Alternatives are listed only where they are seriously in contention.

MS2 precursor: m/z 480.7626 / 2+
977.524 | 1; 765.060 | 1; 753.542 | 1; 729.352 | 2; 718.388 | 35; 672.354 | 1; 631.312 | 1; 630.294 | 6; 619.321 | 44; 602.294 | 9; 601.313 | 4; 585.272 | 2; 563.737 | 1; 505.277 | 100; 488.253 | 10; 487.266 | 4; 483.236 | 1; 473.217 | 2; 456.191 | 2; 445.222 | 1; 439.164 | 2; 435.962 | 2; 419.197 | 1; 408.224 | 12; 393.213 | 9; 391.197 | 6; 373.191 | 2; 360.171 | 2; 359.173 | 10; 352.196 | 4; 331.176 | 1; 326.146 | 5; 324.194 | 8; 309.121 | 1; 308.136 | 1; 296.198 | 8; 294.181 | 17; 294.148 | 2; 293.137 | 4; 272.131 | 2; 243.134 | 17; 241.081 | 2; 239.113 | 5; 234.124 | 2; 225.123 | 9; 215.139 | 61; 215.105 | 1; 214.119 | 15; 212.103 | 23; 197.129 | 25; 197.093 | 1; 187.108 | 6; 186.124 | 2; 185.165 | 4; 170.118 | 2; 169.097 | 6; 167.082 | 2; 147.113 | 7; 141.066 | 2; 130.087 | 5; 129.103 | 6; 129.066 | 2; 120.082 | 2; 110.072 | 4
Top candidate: ELVNPNFK
Confidence: firm
PTMs: none | Monoisotopic mass: 959.5076 Da | Cleavages seen: 6 of 7 | From protein: Retinoblastoma-like protein 2 (RBL2, Q08999) | Protein positions: 248-255 | Measured neutral mass: 959.511 Da
Peak labels: immonium F = 120.08, y1-H2O = 129.10, y1-NH3 = 130.09, y1 = 147.11, VN-CO internal = 186.12, NP internal = 212.10, VN internal = 214.12, a2 = 215.14, b2-H2O = 225.12, b2 = 243.13, y2 = 294.18, b3-H2O = 324.19, NPN internal = 326.15, PNF internal = 359.17, y3-NH3 = 391.20, y3 = 408.22, NPNF internal = 473.22, y4-H2O = 487.27, y4-NH3 = 488.25, y4 = 505.28, y5-NH3 = 602.29, y5 = 619.32, y6 = 718.39

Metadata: Source species: Homo sapiens. Cleavage enzyme: trypsin. Precursor fragmentation: HCD.